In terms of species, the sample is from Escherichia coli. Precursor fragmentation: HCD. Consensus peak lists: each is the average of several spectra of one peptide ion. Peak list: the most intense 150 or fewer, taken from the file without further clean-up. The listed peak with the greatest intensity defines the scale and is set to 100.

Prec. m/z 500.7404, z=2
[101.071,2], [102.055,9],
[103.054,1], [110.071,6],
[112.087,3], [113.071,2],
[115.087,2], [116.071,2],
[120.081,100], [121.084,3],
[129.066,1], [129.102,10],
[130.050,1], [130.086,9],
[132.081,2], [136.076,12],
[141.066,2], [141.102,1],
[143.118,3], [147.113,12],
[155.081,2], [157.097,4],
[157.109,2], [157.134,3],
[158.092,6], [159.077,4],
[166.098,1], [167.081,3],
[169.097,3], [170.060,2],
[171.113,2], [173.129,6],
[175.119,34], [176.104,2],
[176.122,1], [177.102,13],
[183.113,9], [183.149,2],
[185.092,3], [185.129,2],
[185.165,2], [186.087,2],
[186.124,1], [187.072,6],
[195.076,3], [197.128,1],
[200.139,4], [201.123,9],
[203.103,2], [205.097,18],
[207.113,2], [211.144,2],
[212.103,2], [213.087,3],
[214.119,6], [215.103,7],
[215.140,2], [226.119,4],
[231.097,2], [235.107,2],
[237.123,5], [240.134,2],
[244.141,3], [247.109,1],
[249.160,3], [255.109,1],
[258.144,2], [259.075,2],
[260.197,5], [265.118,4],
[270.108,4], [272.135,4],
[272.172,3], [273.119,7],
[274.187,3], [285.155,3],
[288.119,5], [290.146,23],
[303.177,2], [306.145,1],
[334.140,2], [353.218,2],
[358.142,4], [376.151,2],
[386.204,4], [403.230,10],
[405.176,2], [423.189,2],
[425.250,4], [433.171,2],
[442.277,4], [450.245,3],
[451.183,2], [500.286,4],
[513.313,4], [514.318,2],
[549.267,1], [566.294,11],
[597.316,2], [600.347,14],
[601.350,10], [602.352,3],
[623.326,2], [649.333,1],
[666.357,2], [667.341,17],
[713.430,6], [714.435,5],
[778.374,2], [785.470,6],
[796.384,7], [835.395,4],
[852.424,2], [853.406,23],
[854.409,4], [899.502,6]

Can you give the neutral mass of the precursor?
Neutral mass = 2 × (m/z − 1.00728) = 999.466 Da.

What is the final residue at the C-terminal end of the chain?
Residue: arginine (R).

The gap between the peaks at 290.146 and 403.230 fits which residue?
The difference is 113.084, which corresponds to leucine or isoleucine (L/I), residue mass 113.084.

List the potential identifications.
FGETYIN(deam)R (almost certain)

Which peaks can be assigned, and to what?
ion	m/z
imm. F	120.081
y1	175.119
y7	853.406
y2	290.146
b2	205.097
y5	667.341
a2	177.102
imm. Y	136.076
y4	566.294
y3	403.230
imm. E	102.055
y2-17	273.119
y6	796.384
y1-17	158.092
internal GE	187.072
internal GET	288.119
internal TY-28	237.123
y2-18	272.135
internal TY	265.118
internal GE-28	159.077
y7-18	835.395
y3-17	386.204
internal GET-18	270.108
y7 isotope	854.409
internal ET-18	213.087
imm. F isotope	121.084
imm. R-17	112.087
b3	334.140
y6-18	778.374
internal ET	231.097
internal GETY	451.183
y1-18	157.109
internal ET-28	203.103
y5-18	649.333
y4-17	549.267
a3	306.145
y1 isotope	176.122
internal TY-18	247.109